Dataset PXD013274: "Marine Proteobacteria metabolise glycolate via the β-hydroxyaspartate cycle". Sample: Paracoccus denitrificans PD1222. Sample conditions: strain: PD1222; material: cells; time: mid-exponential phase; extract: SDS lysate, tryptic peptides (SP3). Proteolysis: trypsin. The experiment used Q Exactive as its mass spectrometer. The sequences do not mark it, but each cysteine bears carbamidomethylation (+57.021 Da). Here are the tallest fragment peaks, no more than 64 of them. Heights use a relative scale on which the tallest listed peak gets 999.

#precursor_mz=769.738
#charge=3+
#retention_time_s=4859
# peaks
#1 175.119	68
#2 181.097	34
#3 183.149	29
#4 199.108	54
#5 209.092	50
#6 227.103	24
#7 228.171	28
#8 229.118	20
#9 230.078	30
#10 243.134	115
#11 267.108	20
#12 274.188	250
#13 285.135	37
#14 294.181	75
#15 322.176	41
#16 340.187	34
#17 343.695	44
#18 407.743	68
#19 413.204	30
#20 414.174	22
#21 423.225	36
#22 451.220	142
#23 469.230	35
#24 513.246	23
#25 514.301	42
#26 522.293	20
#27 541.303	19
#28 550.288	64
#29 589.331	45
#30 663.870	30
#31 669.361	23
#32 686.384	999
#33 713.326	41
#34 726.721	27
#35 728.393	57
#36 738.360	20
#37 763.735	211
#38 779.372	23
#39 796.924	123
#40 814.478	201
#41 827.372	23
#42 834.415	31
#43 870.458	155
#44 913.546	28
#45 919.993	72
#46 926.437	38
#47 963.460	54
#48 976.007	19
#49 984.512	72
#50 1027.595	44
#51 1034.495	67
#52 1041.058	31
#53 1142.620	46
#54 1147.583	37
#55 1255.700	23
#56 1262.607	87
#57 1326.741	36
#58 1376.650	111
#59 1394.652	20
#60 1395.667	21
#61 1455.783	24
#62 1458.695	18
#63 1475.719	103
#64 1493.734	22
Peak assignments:
175.12 → y1
274.19 → y2
589.33 → y5
686.38 → y6
343.70 → y6 2+
814.48 → y7
407.74 → y7 2+
913.55 → y8
1027.60 → y9
514.30 → y9 2+
1142.62 → y10
1255.70 → y11
1326.74 → y12
663.87 → y12 2+
1455.78 → y13
728.39 → y13 2+
796.92 → y14 2+
870.46 → y15 2+
919.99 → y16 2+
984.51 → y17 2+
1041.06 → y18 2+
726.72 → y19 3+
227.10 → b2
340.19 → b3
469.23 → b4
1394.65 → b12
1493.73 → b13
669.36 → y6-NH3
976.01 → y17-NH3 2+
209.09 → b2-H2O
322.18 → b3-H2O
451.22 → b4-H2O
550.29 → b5-H2O
834.42 → b7-H2O
963.46 → b8-H2O
1034.50 → b9-H2O
1147.58 → b10-H2O
1262.61 → b11-H2O
1376.65 → b12-H2O
1475.72 → b13-H2O
738.36 → b13-H2O 2+
199.11 → a2
763.74 → precursor-H2O 3+
228.17 → int(VK)
229.12 → int(EV)
230.08 → int(DN)
243.13 → int(IE)
267.11 → int(HE)
285.14 → int(FH)
413.20 → int(PSVE)
414.17 → int(FHE)
513.25 → int(EVFH)
1395.67 → b12 13C
Matches: {"EPIEVFHEALDNVKPSVEVR": "high, 99%"}
Modifications: none; Formula: C103H163N27O33; Calculated mass: 2306.1907 Da; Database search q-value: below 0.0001; Protein's organism: Paracoccus denitrificans; Precursor neutral mass: 2306.192 Da; Residues whose order the peaks leave open: S16-E18